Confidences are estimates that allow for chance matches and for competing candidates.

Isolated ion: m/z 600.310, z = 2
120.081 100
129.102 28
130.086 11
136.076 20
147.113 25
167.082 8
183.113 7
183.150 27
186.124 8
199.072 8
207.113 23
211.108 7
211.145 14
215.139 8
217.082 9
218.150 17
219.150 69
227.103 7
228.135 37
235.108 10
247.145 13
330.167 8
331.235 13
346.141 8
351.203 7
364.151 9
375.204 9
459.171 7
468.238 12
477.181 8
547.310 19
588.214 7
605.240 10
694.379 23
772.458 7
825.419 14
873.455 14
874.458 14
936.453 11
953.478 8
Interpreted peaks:
m/z 147.113: y1
m/z 218.150: y2
m/z 331.235: y3
m/z 547.310: y5
m/z 694.379: y6
m/z 825.419: y7
m/z 953.478: y8
m/z 247.145: b2
m/z 375.204: b3
m/z 129.102: y1-H2O
m/z 130.086: y1-NH3
m/z 936.453: y8-NH3
m/z 468.238: y8-H2O(2+)
m/z 219.150: a2
m/z 199.072: int SE-H2O
m/z 207.113: int FS-CO
m/z 217.082: int SE
m/z 228.135: int VQ
m/z 235.108: int FS
m/z 330.167: int SEI
m/z 346.141: int FSE-H2O
m/z 364.151: int FSE
m/z 120.081: immonium F
Proposed peptide: FVQMFSEIAK
Conf.: 99%
Modifications: none
Elemental formula: C56H86N12O15S
Theoretical neutral mass: 1198.6056 Da
Protein: Pyruvate, phosphate dikinase (ppdK, D5RDT8)
Location: 134-143
Taxon: Fusobacterium nucleatum
Precursor neutral mass: 1198.605 Da
Order not fixed by the main ion series: F1-V2, S6-E7

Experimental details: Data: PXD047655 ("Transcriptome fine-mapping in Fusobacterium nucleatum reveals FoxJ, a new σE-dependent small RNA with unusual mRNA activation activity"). The sample under study is from Fusobacterium nucleatum subsp. nucleatum ATCC 23726. Sample conditions: strain: ATCC 23726; material: cells; genome: NZ_CP028109.1. The protein sample was treated with trypsin for digestion. The spectra come from Orbitrap Fusion, and fragmentation was by HCD.